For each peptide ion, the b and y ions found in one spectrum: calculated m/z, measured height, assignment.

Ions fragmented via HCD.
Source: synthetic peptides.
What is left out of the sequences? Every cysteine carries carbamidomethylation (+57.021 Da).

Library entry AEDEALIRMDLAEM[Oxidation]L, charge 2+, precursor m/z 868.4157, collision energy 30
132.102 (3) y1 / 201.087 (35) b2 / 279.137 (100) y2 / 316.114 (49) b3 /
408.180 (19) y3 / 445.157 (14) b4 / 479.217 (11) y4 / 516.194 (16) b5 /
572.769 (9) b10 2+ / 592.301 (5) y5 / 629.278 (19) b6 / 664.829 (6) b12 2+ /
729.351 (5) b13 2+ / 742.362 (6) b7 / 898.463 (20) b8 / 994.470 (30) y8 /
1029.503 (9) b9 / 1107.554 (21) y9 / 1144.530 (60) b10 / 1220.638 (16) y10 /
1257.614 (52) b11 / 1291.675 (11) y11 / 1328.651 (54) b12 / 1420.717 (2) y12 /
1457.694 (60) b13 / 1535.744 (5) y13

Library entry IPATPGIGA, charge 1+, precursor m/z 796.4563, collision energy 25
211.144 (2) b2 / 260.160 (1) y3 / 282.181 (1) b3 / 317.182 (1) y4 /
383.229 (17) b4 / 414.235 (100) y5 / 480.282 (1) b5 / 515.282 (12) y6 /
537.303 (8) b6 / 586.320 (1) y7 / 650.387 (26) b7 / 683.372 (12) y8 /
707.409 (6) b8

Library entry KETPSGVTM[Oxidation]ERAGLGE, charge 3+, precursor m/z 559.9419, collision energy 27
148.060 (73) y1 / 205.082 (64) y2 / 258.145 (5) b2 / 318.166 (4) y3 /
359.193 (8) b3 / 400.711 (14) b8 2+ / 439.705 (4) y8 2+ / 446.225 (4) y5 /
490.229 (31) y9 2+ / 543.277 (9) b5 / 600.299 (34) b6 / 602.326 (11) y6 /
616.801 (14) b11 2+ / 652.319 (7) b12 2+ / 660.317 (8) y13 2+ / 680.830 (34) b13 2+ /
699.367 (36) b7 / 710.840 (6) y14 2+ / 731.368 (57) y7 / 737.372 (100) b14 2+ /
765.883 (54) b15 2+ / 775.362 (39) y15 2+ / 800.415 (5) b8 / 878.404 (22) y8 /
979.451 (20) y9

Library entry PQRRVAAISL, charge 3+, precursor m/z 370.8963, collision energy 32
132.102 (69) y1 / 219.134 (28) y2 / 226.119 (2) b2 / 269.664 (11) b4 2+ /
319.198 (4) b5 2+ / 354.717 (27) b6 2+ / 382.220 (9) b3 / 390.235 (100) b7 2+ /
446.777 (31) b8 2+ / 490.293 (16) b9 2+ / 708.426 (4) b6 / 779.464 (12) b7

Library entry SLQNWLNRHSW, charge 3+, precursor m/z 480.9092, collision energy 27
201.123 (13) b2 / 205.097 (100) y1 / 292.129 (7) y2 / 406.712 (4) y6 2+ /
499.751 (3) y7 2+ / 556.773 (14) y8 2+ / 618.815 (2) b10 2+ / 620.802 (48) y9 2+ /
677.344 (4) y10 2+ / 699.332 (5) y5 / 998.495 (3) y7

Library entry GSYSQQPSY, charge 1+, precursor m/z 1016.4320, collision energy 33
269.113 (69) y2 / 308.124 (17) b3 / 366.166 (100) y3 / 395.156 (40) b4 /
494.225 (20) y4 / 523.215 (26) b5 / 651.273 (38) b6

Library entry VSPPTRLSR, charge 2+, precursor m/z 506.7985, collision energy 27
175.119 (14) y1 / 187.108 (8) b2 / 262.151 (2) y2 / 375.235 (3) y3 /
413.748 (100) y7 2+ / 457.264 (21) y8 2+ / 638.362 (1) b6 / 729.437 (5) y6 /
826.489 (8) y7 / 838.478 (8) b8

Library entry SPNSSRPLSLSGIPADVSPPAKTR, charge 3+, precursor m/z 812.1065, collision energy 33
175.119 (5) y1 / 185.092 (7) b2 / 276.167 (2) y2 / 286.679 (2) y5 2+ /
299.135 (2) b3 / 335.206 (18) y6 2+ / 378.722 (5) y7 2+ / 386.167 (2) b4 /
420.222 (2) b8 2+ / 428.256 (2) y8 2+ / 463.738 (7) b9 2+ / 485.769 (6) y9 2+ /
520.280 (7) b10 2+ / 521.288 (6) y10 2+ / 563.796 (4) b11 2+ / 569.814 (65) y11 2+ /
572.352 (15) y5 / 592.307 (20) b12 2+ / 626.356 (4) y12 2+ / 629.300 (7) b6 /
648.849 (5) b13 2+ / 669.404 (66) y6 / 697.375 (2) b14 2+ / 698.383 (3) y14 2+ /
756.436 (57) y7 / 790.407 (2) b16 2+ / 839.437 (4) b8 / 855.505 (28) y8 /
926.469 (6) b9 / 970.532 (28) y9 / 1039.553 (7) b10 / 1041.569 (18) y10 /
1126.585 (5) b11 / 1138.621 (100) y11 / 1183.607 (54) b12 / 1296.691 (54) b13 /
1579.807 (3) b16

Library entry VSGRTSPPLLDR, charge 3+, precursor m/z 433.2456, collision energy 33
175.119 (25) y1 / 187.108 (3) b2 / 290.146 (4) y2 / 294.659 (1) b6 2+ /
307.187 (5) y5 2+ / 343.185 (7) b7 2+ / 355.713 (10) y6 2+ / 391.711 (3) b8 2+ /
400.230 (1) b4 / 403.230 (18) y3 / 501.278 (2) b5 / 516.314 (20) y4 /
527.804 (1) y9 2+ / 556.315 (20) y10 2+ / 588.310 (29) b6 / 599.831 (100) y11 2+ /
613.367 (52) y5 / 685.363 (1) b7 / 710.420 (9) y6 / 797.452 (4) y7 /
895.500 (1) b9 / 898.499 (4) y8